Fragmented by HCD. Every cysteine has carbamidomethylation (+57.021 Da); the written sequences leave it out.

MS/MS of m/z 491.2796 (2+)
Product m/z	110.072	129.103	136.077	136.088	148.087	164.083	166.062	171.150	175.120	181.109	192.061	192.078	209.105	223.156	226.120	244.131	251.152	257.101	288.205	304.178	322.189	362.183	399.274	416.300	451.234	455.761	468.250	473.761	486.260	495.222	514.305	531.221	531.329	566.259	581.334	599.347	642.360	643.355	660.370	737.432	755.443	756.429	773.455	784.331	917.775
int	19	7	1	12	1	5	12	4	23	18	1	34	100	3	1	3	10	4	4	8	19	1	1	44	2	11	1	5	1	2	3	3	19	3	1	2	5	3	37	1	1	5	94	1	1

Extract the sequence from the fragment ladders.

The neutral mass calculated from the precursor m/z 491.2796 and charge 2+ is 980.545 Da.

Reading from the C-terminal end, the y series starts at water plus a proton (19.018):
y1 175.120: +156.102 = R
y2 288.205: +113.085 = L/I
y3 416.300: +128.095 = K
y4 531.329: +115.029 = D
y5 660.370: +129.041 = E
y6 773.455: +113.085 = L/I
Between the last y ion and the whole peptide (MH+): 208.10 = possibly A + H (order not shown)

With a proton (1.007) as the starting point, the b ladder from the N-terminus reads:
b2 209.105: +208.098 = possibly A + H (order not shown)
b3 322.189: +113.084 = L/I
b4 451.234: +129.045 = E
b5 566.259: +115.025 = D
From the last b ion up to MH+ less water: 397.28 = a gap of unknown composition

What the steps support is [gap 208.098]LEDKLR; they leave the rest open. L = Leu or Ile.

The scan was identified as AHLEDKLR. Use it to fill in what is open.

AH accounts for the 208.098 gap (calc. 208.096).
Total: 980.540 Da calculated, 980.545 Da from the precursor.

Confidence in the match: 99%
What each peak is: 209.105 [b2], 773.455 [y6], 416.300 [y3], 660.370 [y5], 175.120 [y1], 322.189 [b3], 531.329 [y4], 110.072 [Imm-H], 181.109 [a2], 455.761 [y7++], 251.152 [HL internal], 304.178 [b3-H2O], 756.429 [y6-NH3], 642.360 [y5-H2O], 288.205 [y2], 244.131 [DK internal], 514.305 [y4-NH3], 566.259 [b5], 223.156 [HL-CO internal], 451.234 [b4], 495.222 [HLED internal], 755.443 [y6-H2O], 399.274 [y3-NH3], 226.120 [b4++], 486.260 [LEDK internal]